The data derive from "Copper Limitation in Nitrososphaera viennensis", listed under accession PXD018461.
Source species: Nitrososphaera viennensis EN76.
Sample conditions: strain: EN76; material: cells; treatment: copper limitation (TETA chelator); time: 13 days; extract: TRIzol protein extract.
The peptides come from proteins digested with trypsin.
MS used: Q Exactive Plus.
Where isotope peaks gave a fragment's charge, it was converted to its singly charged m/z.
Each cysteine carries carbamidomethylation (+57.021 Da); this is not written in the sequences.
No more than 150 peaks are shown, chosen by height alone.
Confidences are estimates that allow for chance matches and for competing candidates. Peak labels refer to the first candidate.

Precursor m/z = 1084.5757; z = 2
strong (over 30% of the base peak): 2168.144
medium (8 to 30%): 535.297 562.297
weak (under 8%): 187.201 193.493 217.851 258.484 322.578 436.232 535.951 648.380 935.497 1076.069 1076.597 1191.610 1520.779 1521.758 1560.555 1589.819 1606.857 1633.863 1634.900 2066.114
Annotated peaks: 562.297 y5, 1076.597 y9, 1191.610 y10, 1520.779 y13, 1633.863 y14, 935.497 y16²⁺, 436.232 b5, 535.297 b6, 648.380 b7, 1606.857 b15, 1589.819 b15-NH3, 1076.069 parent-NH3²⁺, 2168.144 parent
Best hit: AGGIHVLTIDDREKTPNFGK
Assignment confidence: high
Competing matches: n/a
PTMs: none; Formula: C95H154N28O30; Monoisotopic mass: 2167.1386 Da; Intensity explained: 87%; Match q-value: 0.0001; Source protein: 50S ribosomal protein L3 (rpl3p, A0A060HGI5); Location: 50-69; Taxon: Nitrososphaera viennensis; Neutral mass: 2167.137 Da; Residues whose order the peaks leave open: A1-I4, T8-D10, R12-T15, P16-K20